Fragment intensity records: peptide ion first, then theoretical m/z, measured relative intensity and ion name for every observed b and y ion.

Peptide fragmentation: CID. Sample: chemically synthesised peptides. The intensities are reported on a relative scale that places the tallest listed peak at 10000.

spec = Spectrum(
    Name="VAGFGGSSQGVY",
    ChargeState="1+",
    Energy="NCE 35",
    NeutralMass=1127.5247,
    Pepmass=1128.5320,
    m_z=np.array([338.171,375.203,432.224,466.230,489.246,553.262,576.278,640.294,663.310,697.315,754.337,791.368,848.390,901.405,947.458,958.427,1029.464]),
    ab=np.array([17,27,69,130,114,143,268,133,220,301,1024,2051,1660,847,10000,3606,292]),
    ann=["y3","b4","b5","y4","b6","y5","b7","y6","b8","y7","y8","b9","b10","y9","b11","y10","y11"]
)

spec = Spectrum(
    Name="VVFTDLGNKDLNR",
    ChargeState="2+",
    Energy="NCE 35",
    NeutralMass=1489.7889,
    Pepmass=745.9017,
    m_z=np.array([289.162,346.213,380.209,402.246,447.260,465.262,487.769,517.273,522.775,545.282,562.287,573.299,601.824,645.368,646.833,658.846,675.371,696.367,732.393,759.411,816.432,846.436,929.516,974.531,1044.543,1089.557,1145.591,1202.642,1292.659,1316.684]),
    ab=np.array([129,602,86,2544,116,680,102,1738,280,193,599,1304,46,662,10000,374,513,1362,139,1057,4109,65,3157,378,1793,2351,1519,342,1295,328]),
    ann=["y2","b3","y6++","y3","b4","y8++","b9++","y4","y9++","b10++","b5","y10++","b11++","y5","y11++","b12++","b6","y12++","b7","y6","y7","b8","y8","b9","y9","b10","y10","b11","y11","b12"]
)

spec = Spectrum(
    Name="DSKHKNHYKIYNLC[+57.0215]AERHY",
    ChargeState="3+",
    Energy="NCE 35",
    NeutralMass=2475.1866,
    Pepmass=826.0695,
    m_z=np.array([234.614,319.140,331.161,338.164,355.683,424.212,468.220,474.721,475.241,505.744,531.743,569.791,596.315,604.284,613.275,626.333,675.321,707.865,710.358,733.864,764.886,815.396,835.352,847.417,883.925,901.444,936.962,940.947,948.436,1001.484,1004.994,1010.480,1062.479,1073.524,1079.534,1137.571,1138.575,1148.064,1225.542,1251.659,1338.626,1414.723,1466.721,1528.766,1629.784,1766.843,1872.917,1880.886]),
    ab=np.array([17,601,135,147,57,91,500,262,1786,763,579,1514,718,1027,782,1554,1567,1982,1450,2341,2398,1597,3413,1102,2124,1114,1065,5169,2557,2659,5354,803,3482,10000,3816,213,504,1365,3305,156,1296,122,427,21,94,30,50,39]),
    ann=["b4++","y2","b3","y5++","b6++","b7++","b4","y7++","y3","b8++","y8++","b9++","b5","y4","y9++","b10++","y5","b11++","b6","y11++","b12++","y12++","y6","b7","y13++","b14++","b15++","y14++","y7","b16++","y15++","b8","y8","y16++","b17++","y17++","b9","b18++","y9","b10","y10","b11","y11","b12","y12","y13","b15","y14"]
)

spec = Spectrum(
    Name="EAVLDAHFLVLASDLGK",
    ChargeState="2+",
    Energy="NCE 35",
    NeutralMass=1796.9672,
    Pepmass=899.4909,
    m_z=np.array([300.155,317.218,413.239,432.245,442.219,458.279,519.277,528.266,548.295,590.314,599.304,600.343,604.837,635.861,640.356,693.375,703.398,736.362,741.385,749.917,799.451,802.467,826.438,834.970,883.431,915.551,996.515,1062.619,1095.583,1199.678,1208.667,1270.715,1279.704,1366.737,1385.742,1481.763,1498.826,1594.848,1597.895,1651.869]),
    ab=np.array([825,2783,438,966,105,133,3391,544,292,5444,1212,1946,342,1764,532,1941,8262,3525,975,6899,5137,5688,424,1135,5181,7017,4399,10000,6572,9185,3499,6475,2908,706,5073,2661,1481,1354,163,759]),
    ann=["b3","y3","b4","y4","b8++","y9++","y5","b5","b10++","y6","b6","y11++","b11++","y12++","b12++","y13++","y7","b7","b14++","y14++","y15++","y8","b16++","y16++","b8","y9","b9","y10","b10","y11","b11","y12","b12","b13","y13","b14","y14","b15","y15","b16"]
)

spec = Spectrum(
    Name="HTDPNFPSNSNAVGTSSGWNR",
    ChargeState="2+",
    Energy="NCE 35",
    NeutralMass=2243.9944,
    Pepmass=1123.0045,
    m_z=np.array([354.141,451.194,475.241,532.263,549.236,565.237,606.257,619.295,675.313,691.310,706.327,712.305,719.821,770.345,807.374,809.358,840.890,857.377,864.396,896.390,897.911,946.438,963.464,1003.951,1010.433,1034.501,1054.475,1097.465,1148.544,1211.508,1235.576,1282.545,1349.619,1381.613,1436.651,1438.635,1533.704,1539.682,1626.714,1680.772,1713.746,1770.768,1794.815,1891.868,1956.847]),
    ab=np.array([1897,85,98,658,166,768,52,428,19,154,1118,2859,112,116,743,103,692,28,5996,410,187,6978,1580,530,455,942,1077,686,830,486,1531,762,416,3291,507,461,10000,435,153,1100,178,128,152,8252,72]),
    ann=["b3","b4","y3","y4","b10++","b5","b11++","y5","y13++","b13++","y6","b6","b14++","b15++","y7","b7","y16++","b17++","y8","b8","y17++","y18++","y9","y19++","b9","y10","y20++","b10","y11","b11","y12","b12","y13","b13","y14","b14","y15","b15","b16","y16","b17","b18","y17","y18","b19"]
)

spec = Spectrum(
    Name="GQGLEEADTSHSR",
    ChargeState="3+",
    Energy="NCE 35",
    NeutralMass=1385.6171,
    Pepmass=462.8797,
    m_z=np.array([175.119,186.087,200.109,243.109,262.151,294.148,351.662,356.193,387.180,399.210,451.702,485.235,486.242,516.223,563.244,572.765,587.290,601.276,606.760,614.278,665.305,685.315,702.317,773.354,800.342,902.396,988.422,1031.439,1125.481]),
    ab=np.array([23,629,28,168,41,247,51,195,305,89,9448,56,65,1379,37,804,75,10000,30,48,392,15,27,29,14,12,1,6,2]),
    ann=["y1","b2","y3++","b3","y2","y5++","y6++","b4","y7++","y3","y8++","b5","y4","y9++","b11++","y10++","y5","y11++","b12++","b6","y12++","b7","y6","y7","b8","y8","b10","y9","b11"]
)

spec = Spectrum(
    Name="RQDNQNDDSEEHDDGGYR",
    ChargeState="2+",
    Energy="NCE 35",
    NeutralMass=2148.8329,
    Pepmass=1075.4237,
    m_z=np.array([338.182,400.194,452.225,514.237,567.252,642.295,682.279,734.788,756.338,819.338,871.365,948.381,986.392,988.368,997.373,1164.455,1202.467,1279.482,1331.509,1394.509,1468.568,1508.552,1583.595,1636.611,1698.622,1750.654,1812.665,1865.681,1975.729]),
    ab=np.array([138,2866,9126,150,3853,350,748,140,218,2242,7290,1075,10000,769,452,8711,1038,4688,1639,73,710,147,3496,116,4446,2257,127,225,96]),
    ann=["y2","b3","y4","b4","y5","b5","y6","b12++","b6","y7","b7","y8","b8","b17++","y17++","y10","b10","y11","b11","y12","b12","y13","b13","y14","b14","y15","b16","y16","b17"]
)